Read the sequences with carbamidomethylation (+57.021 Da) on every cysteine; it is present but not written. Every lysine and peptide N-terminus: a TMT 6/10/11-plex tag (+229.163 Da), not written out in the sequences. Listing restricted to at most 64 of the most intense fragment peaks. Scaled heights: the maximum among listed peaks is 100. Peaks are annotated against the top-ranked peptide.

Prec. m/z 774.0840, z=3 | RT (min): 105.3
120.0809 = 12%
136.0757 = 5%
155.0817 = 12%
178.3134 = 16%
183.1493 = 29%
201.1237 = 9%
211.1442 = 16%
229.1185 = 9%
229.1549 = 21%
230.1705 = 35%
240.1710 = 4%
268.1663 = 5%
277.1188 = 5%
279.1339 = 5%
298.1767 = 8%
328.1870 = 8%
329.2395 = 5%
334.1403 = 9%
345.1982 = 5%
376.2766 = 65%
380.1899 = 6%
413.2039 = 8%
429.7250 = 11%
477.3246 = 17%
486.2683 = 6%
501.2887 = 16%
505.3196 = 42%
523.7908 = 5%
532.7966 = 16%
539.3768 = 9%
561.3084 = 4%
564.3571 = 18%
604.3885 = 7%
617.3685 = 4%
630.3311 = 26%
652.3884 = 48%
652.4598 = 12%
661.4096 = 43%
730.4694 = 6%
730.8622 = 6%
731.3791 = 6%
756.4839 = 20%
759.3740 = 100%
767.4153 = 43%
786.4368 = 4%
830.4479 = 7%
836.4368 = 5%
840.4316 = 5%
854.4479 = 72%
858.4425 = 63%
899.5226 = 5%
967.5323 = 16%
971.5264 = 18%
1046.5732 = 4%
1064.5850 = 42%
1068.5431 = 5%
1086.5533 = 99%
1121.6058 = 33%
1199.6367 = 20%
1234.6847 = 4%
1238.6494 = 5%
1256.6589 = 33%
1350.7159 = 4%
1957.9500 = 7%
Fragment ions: 376.2766: y1+, 505.3196: y2+, 652.3884: y3+, 767.4153: y4+, 854.4479: y5+, 967.5323: y6+, 1064.5850: y7+, 532.7966: y7++, 1121.6058: y8+, 561.3084: y8++, 1234.6847: y9+, 345.1982: b1+, 501.2887: b3+, 630.3311: b4+, 759.3740: b5+, 858.4425: b6+, 971.5264: b7+, 1086.5533: b8+, 1199.6367: b9+, 1256.6589: b10+, 836.4368: y5-H2O+, 1046.5732: y7-H2O+, 523.7908: y7-H2O++, 840.4316: b6-H2O+, 1068.5431: b8-H2O+, 1238.6494: b10-H2O+, 731.3791: a5+, 830.4479: a6+, 155.0817: internal GP, 183.1493: internal PL-CO, 201.1237: internal LS, 211.1442: internal PL, 229.1185: internal VE, 268.1663: internal LGP, 277.1188: internal FE, 298.1767: internal PLS, 328.1870: internal VLD, 413.2039: internal PLSD, 120.0809: F immonium, 230.1705: cleaved tag
Top candidate: N[+0.9840]GVEEVLDLGPLSDFEK
Assignment confidence: secure, 99%
Modified residues: deamidation on N1
Molecular formula: C98[13C]8H168N20[15N]2O35
Monoisotopic mass: 2319.2252 Da
Explained intensity: 79%
Bond coverage: 15 of 16
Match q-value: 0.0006
Stretches of unproven order: G2-V3

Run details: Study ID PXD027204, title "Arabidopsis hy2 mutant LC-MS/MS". Organism: Arabidopsis thaliana. The study asks how the phytochromobilin synthase gene HY2 takes part in the salt stress response of Arabidopsis. Seedlings of wild type (Col-4) and the hy2 mutant were treated with 200 mM NaCl or water (mock) for 5 h. Proteins were compared by TMT6-labelled quantitative proteomics with peptide pre-fractionation. Recorded for this sample: strain: Col-4; material: seedlings; genotype: wild type; medium: half-strength Murashige and Skoog, 1% sucrose, agar; fraction: 5. Enzymatic digestion was performed using trypsin. How were the spectra acquired? On Orbitrap Fusion Lumos, using HCD.